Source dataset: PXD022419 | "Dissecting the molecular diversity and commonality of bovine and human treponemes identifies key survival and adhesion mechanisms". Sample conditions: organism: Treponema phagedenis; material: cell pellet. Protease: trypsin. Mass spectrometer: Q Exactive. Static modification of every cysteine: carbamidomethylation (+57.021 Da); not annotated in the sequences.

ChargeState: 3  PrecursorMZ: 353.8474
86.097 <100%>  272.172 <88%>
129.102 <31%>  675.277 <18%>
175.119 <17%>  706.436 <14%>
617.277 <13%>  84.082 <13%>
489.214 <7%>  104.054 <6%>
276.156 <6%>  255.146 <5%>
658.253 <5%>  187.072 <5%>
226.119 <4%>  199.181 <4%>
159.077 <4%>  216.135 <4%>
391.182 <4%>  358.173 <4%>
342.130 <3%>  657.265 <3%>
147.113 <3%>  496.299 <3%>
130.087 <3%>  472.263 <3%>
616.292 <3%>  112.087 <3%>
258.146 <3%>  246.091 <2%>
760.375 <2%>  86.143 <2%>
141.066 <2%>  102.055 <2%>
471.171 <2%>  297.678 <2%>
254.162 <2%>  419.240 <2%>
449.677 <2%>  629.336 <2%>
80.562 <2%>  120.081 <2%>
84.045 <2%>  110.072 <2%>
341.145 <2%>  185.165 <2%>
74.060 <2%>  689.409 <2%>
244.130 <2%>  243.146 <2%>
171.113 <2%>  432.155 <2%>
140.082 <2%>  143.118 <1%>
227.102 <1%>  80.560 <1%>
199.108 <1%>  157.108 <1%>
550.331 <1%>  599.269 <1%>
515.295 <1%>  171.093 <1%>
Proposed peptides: {"IGEMNKDPR": "99%"}
Modifications: none; Elemental formula: C43H74N14O15S; Monoisotopic mass: 1058.5179 Da; Precursor error: +2.3 ppm; Matched intensity: 64%; Backbone bonds with an ion: 6 of 8; Residues whose order the peaks leave open: I1-G2, K6-D7
Peak identities: 84.05 -> Imm-E-H2O, 84.08 -> Imm-K-NH3, 86.10 -> Imm-L/I, 102.06 -> Imm-E, 104.05 -> Imm-M, 112.09 -> Imm-R-NH3, 143.12 -> a2, 157.11 -> y1-H2O, 159.08 -> int GE-CO, 171.11 -> b2, 175.12 -> y1, 187.07 -> int GE, 216.14 -> int KD-CO, 243.15 -> int NK, 244.13 -> int KD, 246.09 -> int MN, 254.16 -> y2-H2O, 255.15 -> y2-NH3, 272.17 -> y2, 358.17 -> int NKD, 432.16 -> int GEMN, 489.21 -> int MNKD, 515.30 -> y4, 629.34 -> y5, 760.38 -> y6